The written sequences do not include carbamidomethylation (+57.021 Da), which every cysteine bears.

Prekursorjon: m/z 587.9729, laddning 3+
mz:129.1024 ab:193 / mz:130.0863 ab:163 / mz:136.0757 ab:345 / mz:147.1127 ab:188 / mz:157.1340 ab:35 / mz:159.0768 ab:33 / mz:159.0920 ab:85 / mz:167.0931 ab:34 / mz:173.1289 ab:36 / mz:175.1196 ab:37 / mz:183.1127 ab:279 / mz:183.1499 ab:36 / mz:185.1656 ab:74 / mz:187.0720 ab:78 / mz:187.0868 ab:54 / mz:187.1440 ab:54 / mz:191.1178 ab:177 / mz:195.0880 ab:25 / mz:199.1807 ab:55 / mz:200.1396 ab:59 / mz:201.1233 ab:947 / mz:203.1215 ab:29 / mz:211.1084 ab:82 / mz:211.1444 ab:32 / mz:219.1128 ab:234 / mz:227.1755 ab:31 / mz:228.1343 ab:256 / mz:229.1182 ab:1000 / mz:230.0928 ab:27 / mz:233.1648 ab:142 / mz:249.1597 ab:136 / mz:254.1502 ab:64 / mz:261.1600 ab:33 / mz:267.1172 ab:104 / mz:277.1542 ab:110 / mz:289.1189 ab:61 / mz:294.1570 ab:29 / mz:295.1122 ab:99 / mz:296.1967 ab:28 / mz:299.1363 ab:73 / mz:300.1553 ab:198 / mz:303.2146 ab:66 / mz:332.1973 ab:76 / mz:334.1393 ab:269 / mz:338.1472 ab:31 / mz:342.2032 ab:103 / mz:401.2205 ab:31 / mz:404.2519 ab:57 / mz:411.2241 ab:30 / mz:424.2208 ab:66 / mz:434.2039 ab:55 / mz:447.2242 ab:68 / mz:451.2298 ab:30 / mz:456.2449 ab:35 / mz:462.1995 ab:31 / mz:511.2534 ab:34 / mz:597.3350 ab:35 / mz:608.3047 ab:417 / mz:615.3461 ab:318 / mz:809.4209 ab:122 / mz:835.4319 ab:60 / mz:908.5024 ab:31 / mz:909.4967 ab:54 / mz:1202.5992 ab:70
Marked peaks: b2 = 229.1182, a2 = 201.1233, imm Y = 136.0757, y6 = 615.3461, internal-DAF = 334.1393, internal-AF = 219.1128, b3 = 300.1553, y1-H2O = 129.1024, y1 = 147.1127, internal-AF-CO = 191.1178, y1-NH3 = 130.0863, internal-FI-CO = 233.1648, internal-IY-CO = 249.1597, y8 = 809.4209, internal-IY = 277.1542, internal-YM-CO = 267.1172, internal-YM = 295.1122, b2-H2O = 211.1084, internal-DA = 187.0720, internal-AFI = 332.1973, y11 = 1202.5992, b4 = 447.2242, internal-FIY = 424.2208, y4 = 404.2519, y6-H2O = 597.3350, internal-GH-CO = 167.0931, internal-FI = 261.1600, internal-DA-CO = 159.0768, y9 = 908.5024, internal-VGH = 294.1570, internal-GH = 195.0880
Top hit: IDAFIYMVGHPNGSIK 99%
Modifications: none; Molecular formula: C81H124N20O22S; Mass error: +2.8 ppm; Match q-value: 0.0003; Precursor neutral mass: 1760.897 Da; Stretches of unproven order: I1-D2, Y6-M7, G9-H10, P11-N12, G13-I15

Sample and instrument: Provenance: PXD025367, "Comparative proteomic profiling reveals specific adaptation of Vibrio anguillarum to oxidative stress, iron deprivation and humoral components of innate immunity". Source organism: Vibrio anguillarum. Protease used: trypsin. The peptide ions were fragmented by HCD; the mass spectrometer was Q Exactive.